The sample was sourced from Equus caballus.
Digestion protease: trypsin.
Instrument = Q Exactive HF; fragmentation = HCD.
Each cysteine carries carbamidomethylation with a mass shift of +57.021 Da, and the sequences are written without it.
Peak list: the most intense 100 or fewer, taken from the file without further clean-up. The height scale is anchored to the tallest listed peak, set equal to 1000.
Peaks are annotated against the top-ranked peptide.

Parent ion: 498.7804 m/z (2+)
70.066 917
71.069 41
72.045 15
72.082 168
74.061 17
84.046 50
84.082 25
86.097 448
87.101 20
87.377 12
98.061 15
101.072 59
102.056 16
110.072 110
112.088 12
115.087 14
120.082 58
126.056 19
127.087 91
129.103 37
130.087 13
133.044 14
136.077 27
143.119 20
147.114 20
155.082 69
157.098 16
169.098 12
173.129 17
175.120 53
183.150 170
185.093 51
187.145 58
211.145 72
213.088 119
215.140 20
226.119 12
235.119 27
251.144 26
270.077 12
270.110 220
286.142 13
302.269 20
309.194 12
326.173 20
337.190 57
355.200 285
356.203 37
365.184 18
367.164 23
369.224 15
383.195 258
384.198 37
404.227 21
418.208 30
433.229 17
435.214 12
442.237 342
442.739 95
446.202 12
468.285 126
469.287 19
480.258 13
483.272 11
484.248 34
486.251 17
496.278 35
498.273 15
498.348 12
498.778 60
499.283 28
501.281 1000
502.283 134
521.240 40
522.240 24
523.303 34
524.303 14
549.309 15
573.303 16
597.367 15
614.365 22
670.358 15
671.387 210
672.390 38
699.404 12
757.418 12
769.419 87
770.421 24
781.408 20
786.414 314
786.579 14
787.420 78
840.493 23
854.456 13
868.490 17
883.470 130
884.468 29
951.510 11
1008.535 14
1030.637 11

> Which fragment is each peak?
70.066 (Imm-P), 71.069 (Imm-P+i), 74.061 (Imm-T), 86.097 (Imm-L/I), 87.101 (Imm-L/I+i), 112.088 (Imm-R-NH3), 169.098 (PA internal), 175.120 (y1), 183.150 (a2), 185.093 (PD-CO internal), 211.145 (b2), 213.088 (PD internal), 226.119 (PAG internal), 251.144 (y5²⁺), 270.110 (PDG internal), 286.142 (DGI internal), 326.173 (b3), 355.200 (a4), 356.203 (a4+i), 365.184 (b4-H2O), 383.195 (b4), 384.198 (b4+i), 404.227 (y4), 433.229 (y9-H2O²⁺), 442.237 (y9²⁺), 442.739 (y9²⁺+i), 468.285 (a5), 469.287 (a5+i), 483.272 (y5-H2O), 496.278 (b5), 498.778 (prec²⁺), 499.283 (prec²⁺+i), 501.281 (y5), 502.283 (y5+i), 614.365 (y6), 671.387 (y7), 672.390 (y7+i), 786.414 (y8), 787.420 (y8+i), 883.470 (y9), 884.468 (y9+i)

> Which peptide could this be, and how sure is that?
LPDGIPAGTR 99%

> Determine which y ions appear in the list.
y1, y4, y5, y6, y7, y8 and y9.

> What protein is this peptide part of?
Insulin-like growth factor-binding protein complex acid labile subunit (IGFALS, A0A3Q2LBE4), residues 306 to 315.